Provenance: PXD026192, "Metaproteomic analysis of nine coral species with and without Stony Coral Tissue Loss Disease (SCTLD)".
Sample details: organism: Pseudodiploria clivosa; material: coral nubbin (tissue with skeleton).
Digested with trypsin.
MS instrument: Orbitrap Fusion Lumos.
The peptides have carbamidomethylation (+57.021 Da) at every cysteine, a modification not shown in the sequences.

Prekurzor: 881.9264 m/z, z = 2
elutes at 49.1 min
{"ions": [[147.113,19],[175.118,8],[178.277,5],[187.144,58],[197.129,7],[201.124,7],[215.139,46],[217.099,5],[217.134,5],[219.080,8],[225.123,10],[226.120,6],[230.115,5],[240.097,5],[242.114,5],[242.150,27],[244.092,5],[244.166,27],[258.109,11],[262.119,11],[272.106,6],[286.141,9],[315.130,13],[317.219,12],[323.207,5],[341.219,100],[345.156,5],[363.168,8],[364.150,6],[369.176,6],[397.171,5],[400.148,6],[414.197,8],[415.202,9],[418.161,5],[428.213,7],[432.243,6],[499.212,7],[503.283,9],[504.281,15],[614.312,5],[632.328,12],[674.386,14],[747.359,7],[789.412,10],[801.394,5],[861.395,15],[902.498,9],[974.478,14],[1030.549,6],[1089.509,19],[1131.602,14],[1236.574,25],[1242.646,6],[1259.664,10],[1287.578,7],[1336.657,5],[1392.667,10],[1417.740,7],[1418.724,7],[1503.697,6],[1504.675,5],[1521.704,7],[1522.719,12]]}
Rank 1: IQEGVFDINN[+0.9840]EAN[+0.9840]GIK, probability 0.90 / IQEGVFDIN[+0.9840]NEAN[+0.9840]GIK, probability 0.05
Too few site-determining ions to place the modification firmly.
Chemical formula: C76H119N19O29
Monoisotopic mass: 1761.8421 Da
Cleavages seen: 13 of 15
Ions assigned (best match):
147.113: y1
225.123: b2-NH3
242.150: b2
244.092: int(AN[+0.9840]G)
286.141: int(EGV)
315.130: int(QEG)
317.219: y3
414.197: int(QEGV)
428.213: b4
432.243: y4
503.283: y5
614.312: y6-H2O
632.328: y6
747.359: y7
861.395: y8
974.478: y9
1089.509: y10
1236.574: y11
1392.667: y13
1503.697: y14-H2O
1504.675: y14-NH3
1521.704: y14
1522.719: y14 isotope